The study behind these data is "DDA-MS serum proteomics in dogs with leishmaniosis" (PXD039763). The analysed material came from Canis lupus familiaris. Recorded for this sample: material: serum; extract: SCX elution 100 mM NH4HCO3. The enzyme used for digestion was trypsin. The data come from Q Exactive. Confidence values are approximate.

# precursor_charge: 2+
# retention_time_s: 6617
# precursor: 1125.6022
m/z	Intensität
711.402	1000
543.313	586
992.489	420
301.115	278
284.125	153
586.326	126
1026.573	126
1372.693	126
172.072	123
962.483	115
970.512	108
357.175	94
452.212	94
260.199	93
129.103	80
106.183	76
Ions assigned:
129.103	y1-H2O
172.072	b2
260.199	y2
284.125	internal-PAD
301.115	b3
452.212	internal-PAPAD
543.313	y5
711.402	y7
1026.573	y10
Interpretation: NGESQPLVQTAVTTIPAPADLK
P(correct): 90%
Modified residues: none
Formula: C98H164N26O34
Monoisotopic mass: 2249.1903 Da
Backbone bonds with an ion: 6 of 21
Source protein: Fibronectin (FN1, Q28275)
Organism: Canis lupus
Precursor neutral mass: 2249.190 Da
Order not shown by the fragments: N1-G2, S4-V12, T13-I15, P16-A17, P18-D20, L21-K22